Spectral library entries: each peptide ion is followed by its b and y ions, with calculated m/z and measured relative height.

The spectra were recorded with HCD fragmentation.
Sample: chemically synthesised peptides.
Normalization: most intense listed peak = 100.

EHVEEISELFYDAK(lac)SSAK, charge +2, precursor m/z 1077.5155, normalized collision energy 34
147.113 ... 16 (y1),
218.150 ... 10 (y2),
267.109 ... 100 (b2),
305.182 ... 8 (y3),
366.177 ... 45 (b3),
392.214 ... 24 (y4),
495.220 ... 20 (b4),
592.330 ... 17 (y5),
624.262 ... 21 (b5),
663.367 ... 23 (y6),
737.346 ... 4 (b6),
778.394 ... 14 (y7),
941.457 ... 10 (y8),
953.421 ... 6 (b8),
1066.505 ... 8 (b9),
1088.526 ... 34 (y9),
1201.610 ... 19 (y10),
1417.685 ... 8 (y12)

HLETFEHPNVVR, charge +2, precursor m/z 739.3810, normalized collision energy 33
175.119 ... 13 (y1),
251.150 ... 74 (b2),
274.187 ... 3 (y2),
361.209 ... 1 (y6^2),
373.256 ... 2 (y3),
380.193 ... 5 (b3),
481.241 ... 5 (b4),
487.299 ... 1 (y4),
499.264 ... 2 (y8^2),
549.788 ... 3 (y9^2),
553.257 ... 1 (b9^2),
584.352 ... 38 (y5),
614.309 ... 6 (y10^2),
628.309 ... 3 (b5),
652.325 ... 1 (b11^2),
670.852 ... 11 (y11^2),
721.410 ... 35 (y6),
757.352 ... 12 (b6),
850.453 ... 19 (y7),
894.410 ... 8 (b7),
997.521 ... 23 (y8),
1098.569 ... 41 (y9),
1204.575 ... 2 (b10),
1227.612 ... 100 (y10),
1303.643 ... 3 (b11),
1340.696 ... 31 (y11)

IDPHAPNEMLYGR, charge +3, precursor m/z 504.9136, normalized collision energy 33
175.119 ... 20 (y1),
198.106 ... 2 (y3^2),
229.118 ... 18 (b2),
232.140 ... 19 (y2),
254.648 ... 3 (y4^2),
373.185 ... 2 (b7^2),
395.204 ... 93 (y3),
437.706 ... 2 (b8^2),
463.230 ... 6 (b4),
490.237 ... 3 (y8^2),
508.288 ... 100 (y4),
534.267 ... 18 (b5),
594.285 ... 12 (y10^2),
639.328 ... 39 (y5),
642.811 ... 12 (y11^2),
745.363 ... 4 (b7),
768.371 ... 13 (y6),
874.405 ... 15 (b8),
882.414 ... 5 (y7),
979.467 ... 62 (y8),
1005.446 ... 4 (b9),
1050.504 ... 36 (y9),
1187.563 ... 3 (y10)

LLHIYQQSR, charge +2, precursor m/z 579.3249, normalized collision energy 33
175.119 ... 87 (y1),
262.151 ... 4 (y2),
364.234 ... 47 (b3),
390.210 ... 5 (y3),
466.241 ... 79 (y7^2),
518.268 ... 12 (y4),
522.783 ... 8 (y8^2),
681.331 ... 100 (y5),
794.416 ... 86 (y6),
931.474 ... 34 (y7)

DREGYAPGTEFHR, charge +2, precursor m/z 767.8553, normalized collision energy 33
175.119 ... 98 (y1),
272.135 ... 9 (b2),
312.178 ... 6 (y2),
401.178 ... 9 (b3),
422.209 ... 7 (y7^2),
459.246 ... 23 (y3),
692.300 ... 23 (b6),
710.342 ... 100 (y12^2),
746.358 ... 10 (y6),
843.411 ... 42 (y7),
914.448 ... 23 (y8),
1076.464 ... 27 (b10),
1134.533 ... 16 (y10),
1223.533 ... 12 (b11),
1263.575 ... 17 (y11),
1360.592 ... 23 (b12)

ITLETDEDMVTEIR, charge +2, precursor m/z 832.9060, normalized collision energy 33
175.119 ... 27 (y1),
215.139 ... 56 (b2),
288.203 ... 29 (y2),
328.223 ... 3 (b3),
417.246 ... 10 (y3),
457.266 ... 4 (b4),
518.293 ... 26 (y4),
558.313 ... 1 (b5),
617.362 ... 18 (y5),
748.402 ... 34 (y6),
863.429 ... 29 (y7),
917.410 ... 1 (b8),
992.472 ... 36 (y8),
1048.450 ... 1 (b9),
1107.499 ... 40 (y9),
1208.546 ... 100 (y10),
1337.589 ... 48 (y11),
1450.673 ... 27 (y12),
1551.721 ... 8 (y13)

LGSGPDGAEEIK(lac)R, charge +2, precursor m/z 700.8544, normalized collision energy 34
171.113 ... 20 (b2),
175.119 ... 42 (y1),
258.145 ... 9 (b3),
315.166 ... 4 (b4),
375.235 ... 23 (y2),
488.319 ... 22 (y3),
543.775 ... 59 (y9^2),
572.286 ... 26 (y10^2),
615.802 ... 8 (y11^2),
617.362 ... 38 (y4),
746.404 ... 64 (y5),
817.441 ... 34 (y6),
874.463 ... 100 (y7),
913.390 ... 3 (b10),
989.490 ... 51 (y8),
1086.543 ... 54 (y9),
1143.564 ... 24 (y10),
1226.590 ... 3 (b12),
1230.596 ... 11 (y11),
1287.618 ... 16 (y12)